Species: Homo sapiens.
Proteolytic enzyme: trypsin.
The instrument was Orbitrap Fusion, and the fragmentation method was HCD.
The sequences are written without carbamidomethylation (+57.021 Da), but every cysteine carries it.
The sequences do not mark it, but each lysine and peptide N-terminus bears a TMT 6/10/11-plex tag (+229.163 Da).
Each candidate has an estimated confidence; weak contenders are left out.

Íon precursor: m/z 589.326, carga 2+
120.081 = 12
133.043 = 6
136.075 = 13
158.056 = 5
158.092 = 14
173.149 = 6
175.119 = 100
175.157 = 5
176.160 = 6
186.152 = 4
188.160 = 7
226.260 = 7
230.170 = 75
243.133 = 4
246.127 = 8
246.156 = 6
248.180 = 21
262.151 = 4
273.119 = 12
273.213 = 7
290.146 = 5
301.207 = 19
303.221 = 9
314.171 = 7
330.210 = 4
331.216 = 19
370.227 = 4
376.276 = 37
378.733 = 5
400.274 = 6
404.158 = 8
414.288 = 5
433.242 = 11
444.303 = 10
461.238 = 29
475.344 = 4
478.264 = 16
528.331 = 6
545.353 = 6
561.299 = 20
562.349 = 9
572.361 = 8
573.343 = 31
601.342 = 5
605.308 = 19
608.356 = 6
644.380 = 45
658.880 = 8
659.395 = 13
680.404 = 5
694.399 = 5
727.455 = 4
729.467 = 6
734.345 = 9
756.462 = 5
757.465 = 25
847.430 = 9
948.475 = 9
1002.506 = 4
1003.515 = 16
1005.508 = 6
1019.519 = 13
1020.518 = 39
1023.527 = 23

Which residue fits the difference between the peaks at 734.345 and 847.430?
Observed 113.085, residue mass 113.084, matched to leucine or isoleucine (L/I).

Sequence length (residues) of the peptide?
It contains 8 residues.

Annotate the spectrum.
y1 +R at 175.119, y2 +D at 290.146, y5 +ALM at 605.308, y6 +E at 734.345, y7 +I at 847.430, b1 +T at 331.216, b2 +I at 444.303, b3 +E at 573.343, b4 +A at 644.380, b5 +L at 757.465, b7 +MD at 1003.515, y1-NH3 at 158.092, y2-NH3 at 273.119, y3-NH3 at 404.158, a1 at 303.221, a3 at 545.353, a5 at 729.467, int(IEA) at 314.171, intact tag at 230.170

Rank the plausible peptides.
TIEALMDR
Chance of being right: 0.99

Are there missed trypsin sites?
No, none.

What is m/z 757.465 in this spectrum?
The annotation at m/z 757.465 is b5, which stands for the first 5 residues (TIEAL), charge 1+.

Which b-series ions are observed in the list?
b1, b2, b3, b4, b5 and b7.

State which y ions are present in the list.
y1, y2, y5, y6 and y7.